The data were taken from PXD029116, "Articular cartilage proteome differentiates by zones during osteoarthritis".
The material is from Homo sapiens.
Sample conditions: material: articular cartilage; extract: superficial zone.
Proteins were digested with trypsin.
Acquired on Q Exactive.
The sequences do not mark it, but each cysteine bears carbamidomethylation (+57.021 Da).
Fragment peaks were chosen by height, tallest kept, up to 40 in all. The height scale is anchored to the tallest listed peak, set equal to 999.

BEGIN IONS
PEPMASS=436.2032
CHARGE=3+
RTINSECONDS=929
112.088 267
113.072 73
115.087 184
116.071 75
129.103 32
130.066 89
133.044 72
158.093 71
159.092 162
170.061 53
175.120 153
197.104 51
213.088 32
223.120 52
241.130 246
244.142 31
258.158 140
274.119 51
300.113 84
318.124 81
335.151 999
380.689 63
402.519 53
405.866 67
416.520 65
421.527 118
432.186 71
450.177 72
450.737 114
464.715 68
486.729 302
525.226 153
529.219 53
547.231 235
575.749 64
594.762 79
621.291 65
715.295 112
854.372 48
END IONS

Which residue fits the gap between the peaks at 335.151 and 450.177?
Here the gap is 115.026, a match for aspartate (D) with its residue mass of 115.027.

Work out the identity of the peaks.
R-NH3 immonium 112.09
C(cam) immonium 133.04
y1-NH3 158.09
W immonium 159.09
y1 175.12
internal PD 213.09
b2-NH3 241.13
b2 258.16
y4++ 274.12
y2-NH3 318.12
y2 335.15
b5++ 380.69
y8+++ 402.52
y6++ 432.19
y3 450.18
b7++ 486.73
y7++ 525.23
y4-H2O 529.22
y4 547.23
y8-NH3++ 594.76

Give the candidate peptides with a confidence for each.
1) TRWCRPDCR | firm, 99%